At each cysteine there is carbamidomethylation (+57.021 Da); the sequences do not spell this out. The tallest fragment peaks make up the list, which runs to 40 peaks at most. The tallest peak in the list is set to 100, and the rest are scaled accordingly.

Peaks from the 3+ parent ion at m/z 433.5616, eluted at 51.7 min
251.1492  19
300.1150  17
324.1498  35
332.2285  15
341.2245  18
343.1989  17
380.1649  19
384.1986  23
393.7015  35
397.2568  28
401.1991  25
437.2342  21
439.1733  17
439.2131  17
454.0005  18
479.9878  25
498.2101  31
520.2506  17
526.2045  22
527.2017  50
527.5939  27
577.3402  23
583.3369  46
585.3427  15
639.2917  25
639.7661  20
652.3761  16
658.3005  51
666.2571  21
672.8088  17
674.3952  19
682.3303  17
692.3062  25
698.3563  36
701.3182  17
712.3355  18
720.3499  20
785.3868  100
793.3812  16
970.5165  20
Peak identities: 397.2568 -> y3 +HIK; 583.3369 -> y4 +W; 698.3563 -> y5 +D; 785.3868 -> y6 +S; 401.1991 -> b4; 520.2506 -> b9^2+; 384.1986 -> y6-H2O^2+; 439.1733 -> DWH internal; 526.2045 -> SDWH internal
Sequence: TVEAISDWHIK 0.99
Mods: none | Formula: C59H91N15O18 | Calculated monoisotopic mass: 1297.6667 Da | Mass error: -2.8 ppm | Neutral mass: 1297.663 Da | Order not fixed by the main ion series: T1-A4, I10-K11

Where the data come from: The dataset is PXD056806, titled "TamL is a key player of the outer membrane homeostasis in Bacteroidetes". Taxon: Flavobacterium johnsoniae. Conditions of this sample: medium: CYE medium. Protein cleavage by trypsin. Mass spectrometer used: timsTOF Pro.